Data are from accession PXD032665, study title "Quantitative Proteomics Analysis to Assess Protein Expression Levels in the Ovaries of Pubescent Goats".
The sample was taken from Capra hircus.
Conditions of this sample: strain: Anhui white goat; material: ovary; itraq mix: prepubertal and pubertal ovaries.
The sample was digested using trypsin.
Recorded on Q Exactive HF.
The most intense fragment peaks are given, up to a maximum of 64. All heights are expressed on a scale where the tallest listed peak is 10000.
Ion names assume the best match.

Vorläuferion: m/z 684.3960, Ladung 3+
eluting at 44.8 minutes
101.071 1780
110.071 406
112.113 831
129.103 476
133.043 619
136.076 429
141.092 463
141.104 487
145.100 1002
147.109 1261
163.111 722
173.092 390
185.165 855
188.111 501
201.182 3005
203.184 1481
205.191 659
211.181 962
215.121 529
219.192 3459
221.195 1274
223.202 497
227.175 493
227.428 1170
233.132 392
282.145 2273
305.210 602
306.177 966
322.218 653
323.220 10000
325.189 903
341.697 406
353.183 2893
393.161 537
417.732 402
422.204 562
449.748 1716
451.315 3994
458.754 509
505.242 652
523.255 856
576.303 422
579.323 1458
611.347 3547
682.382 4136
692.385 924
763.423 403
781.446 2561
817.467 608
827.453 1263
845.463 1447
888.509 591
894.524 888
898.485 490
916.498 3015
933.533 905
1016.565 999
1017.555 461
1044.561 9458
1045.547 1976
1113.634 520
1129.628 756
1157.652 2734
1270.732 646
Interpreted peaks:
451.315	y1
611.347	y2
306.177	y2^2+
682.382	y3
341.697	y3^2+
781.446	y4
894.524	y5
845.463	b6
916.498	b7
1044.561	b8
1157.652	b9
1270.732	b10
827.453	b6-H2O
898.485	b7-H2O
817.467	a6
888.509	a7
1016.565	a8
101.071	Q immonium
133.043	C(cam) immonium
305.210	whole tag
Top candidate: (itraq8)-Q(-nh3)VAASTAQLLVAC(cam)K(itraq8), probability 0.65; or something unlisted, probability 0.35
Precursor neutral mass: 2050.166 Da